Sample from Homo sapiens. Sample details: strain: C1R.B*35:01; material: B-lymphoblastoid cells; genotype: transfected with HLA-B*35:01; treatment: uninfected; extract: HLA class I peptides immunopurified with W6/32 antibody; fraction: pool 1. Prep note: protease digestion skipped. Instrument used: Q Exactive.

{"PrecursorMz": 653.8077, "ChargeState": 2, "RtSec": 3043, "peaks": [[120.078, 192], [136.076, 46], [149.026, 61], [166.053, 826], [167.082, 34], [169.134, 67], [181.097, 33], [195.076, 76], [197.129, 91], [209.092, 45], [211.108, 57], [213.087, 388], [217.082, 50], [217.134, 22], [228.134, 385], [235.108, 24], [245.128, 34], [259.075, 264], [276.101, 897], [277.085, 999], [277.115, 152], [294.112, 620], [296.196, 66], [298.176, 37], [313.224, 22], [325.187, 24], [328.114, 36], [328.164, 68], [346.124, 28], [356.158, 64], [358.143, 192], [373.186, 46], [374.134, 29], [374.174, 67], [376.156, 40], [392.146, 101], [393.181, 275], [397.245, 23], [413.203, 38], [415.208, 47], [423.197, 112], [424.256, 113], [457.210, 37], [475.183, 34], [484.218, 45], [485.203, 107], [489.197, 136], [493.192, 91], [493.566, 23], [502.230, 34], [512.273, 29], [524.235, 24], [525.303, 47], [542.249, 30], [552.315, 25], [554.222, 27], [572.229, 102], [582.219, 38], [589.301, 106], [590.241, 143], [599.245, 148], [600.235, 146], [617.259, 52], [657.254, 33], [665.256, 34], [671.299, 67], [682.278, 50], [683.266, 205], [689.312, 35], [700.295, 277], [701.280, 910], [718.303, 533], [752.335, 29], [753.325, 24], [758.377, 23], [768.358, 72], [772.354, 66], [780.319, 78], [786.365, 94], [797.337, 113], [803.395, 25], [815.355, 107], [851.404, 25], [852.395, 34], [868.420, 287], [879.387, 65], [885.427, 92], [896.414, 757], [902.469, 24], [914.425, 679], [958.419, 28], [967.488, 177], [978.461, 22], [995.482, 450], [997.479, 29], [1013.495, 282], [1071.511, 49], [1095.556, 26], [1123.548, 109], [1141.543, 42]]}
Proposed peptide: QPFEDTPVVQM[Oxidation] 0.99
Theoretical neutral mass: 1305.5911 Da | Precursor mass error: +7.5 ppm | Share of listed intensity explained: 71% | Cleavages seen: 8 of 10 | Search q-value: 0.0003 | Source protein: Holliday junction recognition protein (HJURP, Q8NCD3) | Residues: 42-52
Assignments: 166.053 (y1); 169.134 (PV-CO internal); 197.129 (PV internal); 209.092 (b2-NH3); 217.082 (DT internal); 217.134 (PF-CO internal); 228.134 (VQ internal); 245.128 (PF internal); 276.101 (y2-H2O); 277.085 (y2-NH3); 294.112 (y2); 296.196 (PVV internal); 298.176 (TPV internal); 328.114 (EDT-H2O internal); 346.124 (EDT internal); 356.158 (b3-NH3); 373.186 (b3); 374.134 (FED-H2O internal); 376.156 (y3-NH3); 392.146 (FED internal); 393.181 (y3); 397.245 (TPVV internal); 413.203 (DTPV internal); 424.256 (PVVQ internal); 484.218 (b4-H2O); 485.203 (b4-NH3); 489.197 (PFED internal); 493.192 (FEDT internal); 502.230 (b4); 525.303 (y5-CH4SO); 589.301 (y5); 599.245 (b5-H2O); 600.235 (b5-NH3); 617.259 (b5); 700.295 (b6-H2O); 701.280 (b6-NH3); 718.303 (b6); 815.355 (b7); 896.414 (b8-H2O); 914.425 (b8); 995.482 (b9-H2O); 1013.495 (b9); 1123.548 (b10-H2O); 1141.543 (b10)